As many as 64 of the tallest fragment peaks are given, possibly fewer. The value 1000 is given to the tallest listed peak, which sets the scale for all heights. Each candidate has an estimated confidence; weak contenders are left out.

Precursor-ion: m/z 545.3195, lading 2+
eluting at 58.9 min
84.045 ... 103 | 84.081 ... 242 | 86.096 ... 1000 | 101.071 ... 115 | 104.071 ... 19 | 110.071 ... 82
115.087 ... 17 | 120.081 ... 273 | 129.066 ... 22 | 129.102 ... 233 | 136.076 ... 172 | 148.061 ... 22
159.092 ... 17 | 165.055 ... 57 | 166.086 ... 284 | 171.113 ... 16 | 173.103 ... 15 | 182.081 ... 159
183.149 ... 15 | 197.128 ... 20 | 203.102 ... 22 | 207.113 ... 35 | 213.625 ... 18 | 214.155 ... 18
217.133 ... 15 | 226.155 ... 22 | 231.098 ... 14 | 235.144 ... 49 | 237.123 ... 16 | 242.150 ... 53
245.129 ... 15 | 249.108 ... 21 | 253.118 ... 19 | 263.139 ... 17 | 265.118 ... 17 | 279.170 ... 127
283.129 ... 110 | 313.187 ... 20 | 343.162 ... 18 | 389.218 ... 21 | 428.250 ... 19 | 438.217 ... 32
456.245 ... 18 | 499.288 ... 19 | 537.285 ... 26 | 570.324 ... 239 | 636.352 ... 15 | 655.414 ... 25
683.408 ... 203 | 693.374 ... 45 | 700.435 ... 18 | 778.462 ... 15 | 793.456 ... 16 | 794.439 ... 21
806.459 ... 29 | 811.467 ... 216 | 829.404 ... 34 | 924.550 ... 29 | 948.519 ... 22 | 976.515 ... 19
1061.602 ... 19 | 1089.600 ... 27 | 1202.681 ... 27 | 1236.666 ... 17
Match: KVAEAAIQIF (low, 50%); alternatively KVAEAALQIF (low, 50%)
These differ only by I and L, which have the same mass.
Marked peaks (first sequence):
imm E-18 84.045
imm K-17 84.081
imm L/I 86.096
imm Q 101.071
imm F 120.081
y1 166.086
int(VA) 171.113
int(IQ-28) 214.155
int(IQ) 242.150
y2 279.170
int(AIQ) 313.187
int(AEAA) 343.162
y3-18 389.218
b4 428.250
b5 499.288
b6 570.324
a7 655.414
b7 683.408
b8-18 793.456
b8-17 794.439
b8 811.467
b9 924.550

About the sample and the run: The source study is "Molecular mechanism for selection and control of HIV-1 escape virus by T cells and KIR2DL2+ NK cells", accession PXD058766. Species listed for the study: Homo sapiens and Human immunodeficiency virus 1. Recorded for this sample: strain: CD4.221-C*12:02; material: B lymphoblastoid cells; treatment: HIV-1 NL4-3 PolV472A infection; genotype: virus Pol V472A mutant; time: 3 days post infection; extract: HLA class I peptides (W6/32 immunoprecipitation); fraction: even fraction pool. The experiment did not involve protease digestion of the sample. The peptides were measured on Q Exactive HF.